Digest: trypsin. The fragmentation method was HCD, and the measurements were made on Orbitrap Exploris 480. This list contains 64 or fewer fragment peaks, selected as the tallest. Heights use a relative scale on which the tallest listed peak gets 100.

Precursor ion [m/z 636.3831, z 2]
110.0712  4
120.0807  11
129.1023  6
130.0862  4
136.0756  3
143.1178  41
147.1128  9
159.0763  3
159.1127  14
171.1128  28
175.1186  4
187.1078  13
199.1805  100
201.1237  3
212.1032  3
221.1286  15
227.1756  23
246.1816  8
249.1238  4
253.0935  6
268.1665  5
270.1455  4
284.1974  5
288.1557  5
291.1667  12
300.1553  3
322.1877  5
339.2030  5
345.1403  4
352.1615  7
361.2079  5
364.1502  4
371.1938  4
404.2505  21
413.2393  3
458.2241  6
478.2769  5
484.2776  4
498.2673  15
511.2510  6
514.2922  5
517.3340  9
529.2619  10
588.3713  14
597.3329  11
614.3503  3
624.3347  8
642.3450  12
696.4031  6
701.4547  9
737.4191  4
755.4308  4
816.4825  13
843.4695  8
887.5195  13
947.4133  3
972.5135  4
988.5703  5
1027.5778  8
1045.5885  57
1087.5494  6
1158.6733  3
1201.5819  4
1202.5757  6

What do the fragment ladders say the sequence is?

Precursor m/z 636.3831 at 2+ works out to 1270.752 Da neutral mass.

y ladder as read from the C-terminus, with water plus a proton (19.018) as the base:
y1 147.1128: +128.0950 = K
y3 291.1667: +144.0539 = a gap consistent with G + S
y4 404.2505: +113.0838 = L/I
y5 517.3340: +113.0835 = L/I
y6 588.3713: +71.0373 = A
y7 701.4547: +113.0834 = L/I
y8 816.4825: +115.0278 = D
y9 887.5195: +71.0370 = A
y10 988.5703: +101.0508 = T
y11 1045.5885: +57.0182 = G
y12 1158.6733: +113.0848 = L/I
Interval from the last y ion to the full peptide (MH+): 113.09 = L/I

b ions in order from the N-terminus, measured from a proton (1.007):
b2 227.1756: +226.1683 = tentatively L/I + L/I
b3 284.1974: +57.0218 = G
b? 755.4308: +471.2334 = a gap that this step does not resolve

Putting the steps together: LLGTADLALL[144.0539]K. This is not a full sequence. Leu and Ile weigh the same, so both are written L.

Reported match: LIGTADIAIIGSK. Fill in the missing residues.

The gap of 144.0539 is GS, calculated 144.053.
The peptide's calculated mass is 1270.750 Da.

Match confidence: high, 99%
Fragment assignments: 199.18 a2+, 1045.59 y11+, 227.18 b2+, 404.25 y4+, 588.37 y6+, 887.52 y9+, 816.48 y8+, 291.17 y3+, 517.33 y5+, 701.45 y7+, 147.11 y1+, 1027.58 y11-H2O+, 129.10 y1-H2O+, 988.57 y10+, 514.29 y11-H2O++, 284.20 b3+, 737.42 b8-H2O+, 755.43 b8+, 345.14 internal-GTAD, 130.09 y1-NH3+, 371.19 internal-ADIA, 159.08 internal-GT, 300.16 internal-ADI, 1158.67 y12+, 413.24 internal-DIAI
Further peaks fit a co-eluting peptide: AVVSVTFDNEFVVHDVK, 3+, precursor 635.66. Ions: 171.11 b2+, 246.18 y2+, 361.21 y3+, 498.27 y4+, 597.33 y5+, 696.40 y6+, 843.47 y7+, 972.51 y8+, 1201.58 y10+